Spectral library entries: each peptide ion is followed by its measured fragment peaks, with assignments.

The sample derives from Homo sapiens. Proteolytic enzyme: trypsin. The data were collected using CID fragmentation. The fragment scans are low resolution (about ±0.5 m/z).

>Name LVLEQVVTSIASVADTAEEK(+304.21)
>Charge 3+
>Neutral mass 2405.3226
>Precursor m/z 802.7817
m/z | relative abundance % | Ion
----- | ----- | -----
451.4 | 100 | y1
452.4 | 21 | y1 isotope
534.6 | 13 | y7^2
580.5 | 64 | y2
581.4 | 18 | y2 isotope
617.4 | 11 | 
627.6 | 16 | y9^2
661.8 | 23 | 
663.1 | 20 | 
666.5 | 15 | 
682.6 | 22 | b6
691.5 | 13 | y3-18
695.6 | 32 | 
696.6 | 14 | 
706.8 | 14 | 
708.7 | 13 | 
709.6 | 71 | y3
710.5 | 23 | y3 isotope
722.9 | 38 | 
737.0 | 24 | 
743.3 | 47 | 
745.4 | 12 | 
760.9 | 19 | 
763.0 | 21 | y12^2
768.0 | 12 | 
777.1 | 11 | 
779.3 | 25 | 
780.6 | 29 | y4
781.7 | 29 | 
782.7 | 13 | 
785.5 | 11 | 
786.5 | 13 | 
787.6 | 13 | 
791.0 | 22 | 
791.7 | 11 | 
814.4 | 15 | 
828.7 | 14 | 
833.2 | 12 | 
836.3 | 17 | 
840.8 | 67 | b17-18^2
841.6 | 13 | 
848.8 | 14 | 
854.3 | 13 | 
862.4 | 11 | 
863.2 | 13 | y14^2
864.4 | 10 | 
877.7 | 13 | 
882.7 | 40 | b8
883.8 | 18 | b8 isotope
914.2 | 22 | b18^2
914.9 | 14 | 
969.9 | 14 | 
978.9 | 19 | b19^2
979.6 | 17 | y6-17
983.8 | 17 | 
1042.7 | 11 | 
1064.8 | 15 | 
1065.9 | 24 | 
1082.9 | 13 | 
1153.9 | 13 | 
1154.9 | 15 | 
1258.2 | 19 | 
1322.1 | 12 | 
1323.0 | 14 | 
How sure: very strong, 99%

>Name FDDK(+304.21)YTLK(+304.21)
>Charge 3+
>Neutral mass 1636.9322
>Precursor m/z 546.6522
m/z | relative abundance % | Ion
----- | ----- | -----
263.2 | 4 | b2
333.3 | 3 | 
378.2 | 5 | b3
388.4 | 9 | 
397.9 | 3 | 
405.9 | 19 | b4^2 or y4-18^2
414.0 | 4 | 
415.1 | 11 | y4^2
447.5 | 4 | 
450.4 | 7 | 
451.4 | 100 | y1
452.5 | 8 | y1 isotope
453.5 | 5 | 
454.5 | 3 | 
455.4 | 5 | 
464.6 | 11 | 
473.5 | 34 | 
478.4 | 4 | 
479.4 | 3 | 
487.5 | 43 | b5^2
492.0 | 3 | 
504.2 | 6 | 
506.3 | 6 | 
511.0 | 4 | 
511.9 | 4 | 
515.6 | 4 | 
520.0 | 6 | 
520.7 | 4 | 
522.5 | 3 | 
523.9 | 15 | 
525.5 | 3 | 
528.0 | 3 | 
528.9 | 38 | b6-18^2
529.6 | 6 | 
530.3 | 5 | 
534.9 | 12 | 
538.0 | 39 | b6^2
540.8 | 50 | parent-18^3
552.7 | 4 | 
563.5 | 4 | 
564.5 | 71 | y2
565.5 | 8 | y2 isotope
566.6 | 3 | 
571.6 | 4 | 
576.5 | 6 | 
580.3 | 10 | 
585.5 | 48 | b7-18^2
594.5 | 60 | b7^2
610.0 | 4 | 
622.2 | 4 | 
631.1 | 3 | y5^2
663.5 | 5 | 
664.6 | 4 | 
665.6 | 49 | y3
666.6 | 10 | y3 isotope
688.9 | 6 | 
711.4 | 4 | 
712.8 | 10 | 
730.5 | 3 | 
736.5 | 11 | 
810.6 | 7 | b4
826.6 | 5 | 
828.7 | 7 | y4
973.6 | 3 | b5
How sure: very strong, 98%

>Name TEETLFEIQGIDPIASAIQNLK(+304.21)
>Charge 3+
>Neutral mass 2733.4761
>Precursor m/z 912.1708
m/z | relative abundance % | Ion
----- | ----- | -----
451.4 | 37 | y1
452.4 | 7 | y1 isotope
537.4 | 3 | 
539.2 | 3 | 
555.3 | 3 | 
564.5 | 9 | y2
565.5 | 3 | y2 isotope
575.2 | 6 | 
668.5 | 5 | 
678.5 | 18 | y3
679.7 | 11 | 
680.7 | 7 | 
703.4 | 3 | b6-18
721.4 | 3 | b6
728.9 | 13 | 
729.6 | 7 | 
737.8 | 100 | y11^2 or b13^2
789.6 | 6 | y4-17
794.3 | 3 | 
796.4 | 3 | 
806.5 | 11 | y4
807.6 | 5 | y4 isotope
814.1 | 8 | 
822.8 | 37 | y13^2
823.5 | 9 | 
832.5 | 4 | b7-18
850.5 | 7 | b7
851.4 | 3 | b7 isotope
869.3 | 4 | 
878.6 | 3 | 
886.8 | 38 | y14^2
887.6 | 5 | 
892.5 | 3 | 
899.8 | 3 | 
919.7 | 6 | y5
943.3 | 13 | y15^2
945.5 | 5 | b8-18
946.6 | 3 | b8-18 isotope
963.6 | 11 | b8
964.6 | 7 | b8 isotope
1007.9 | 13 | y16^2
1008.8 | 3 | 
1023.7 | 10 | 
1024.7 | 5 | 
1073.6 | 4 | b9-18
1077.9 | 6 | 
1078.8 | 3 | 
1081.6 | 14 | y17^2
1091.7 | 16 | b9
1092.7 | 6 | b9 isotope
1133.9 | 4 | 
1134.7 | 3 | 
1143.1 | 35 | b21^2
1143.7 | 11 | 
1148.7 | 7 | b10
1149.6 | 4 | b10 isotope
1183.8 | 4 | 
1243.9 | 6 | 
1244.8 | 4 | 
1261.8 | 33 | y9 or b11
1262.8 | 30 | 
1263.7 | 5 | 
1376.9 | 6 | b12
1377.9 | 6 | b12 isotope
How sure: very strong, 99%

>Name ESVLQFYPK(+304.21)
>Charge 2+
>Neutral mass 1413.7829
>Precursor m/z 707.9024
m/z | relative abundance % | Ion
----- | ----- | -----
420.1 | 5 | 
434.0 | 10 | 
451.4 | 21 | y1
452.4 | 3 | y1 isotope
469.3 | 23 | 
470.0 | 4 | 
471.8 | 12 | 
519.4 | 3 | 
526.1 | 20 | 
539.4 | 4 | b5-18
541.4 | 15 | 
548.4 | 100 | y2
549.4 | 7 | y2 isotope
550.4 | 6 | 
557.4 | 11 | b5
579.5 | 4 | 
580.5 | 25 | 
581.4 | 3 | 
591.1 | 17 | 
593.3 | 3 | 
607.5 | 9 | 
663.2 | 4 | 
665.2 | 21 | 
676.3 | 9 | 
679.4 | 3 | 
681.6 | 4 | 
686.5 | 19 | b6-18
687.6 | 7 | b6-18 isotope
691.2 | 3 | 
693.4 | 5 | 
695.5 | 3 | 
696.6 | 6 | 
697.6 | 4 | 
699.5 | 4 | 
720.4 | 3 | 
721.9 | 9 | 
722.6 | 4 | 
729.5 | 4 | 
739.4 | 3 | 
757.7 | 3 | 
771.8 | 43 | 
772.8 | 3 | 
793.6 | 7 | 
827.6 | 4 | 
836.3 | 11 | 
837.2 | 3 | 
839.5 | 3 | a7
849.5 | 15 | b7-18
850.5 | 6 | 
858.7 | 19 | y4
859.6 | 3 | y4 isotope
866.8 | 4 | 
867.6 | 32 | b7
868.5 | 6 | b7 isotope
908.6 | 5 | 
909.6 | 4 | 
942.5 | 16 | 
964.7 | 3 | b8
980.9 | 5 | 
983.9 | 5 | 
984.7 | 4 | 
986.7 | 6 | y5
1071.7 | 6 | 
1181.0 | 4 | 
How sure: very strong, 98%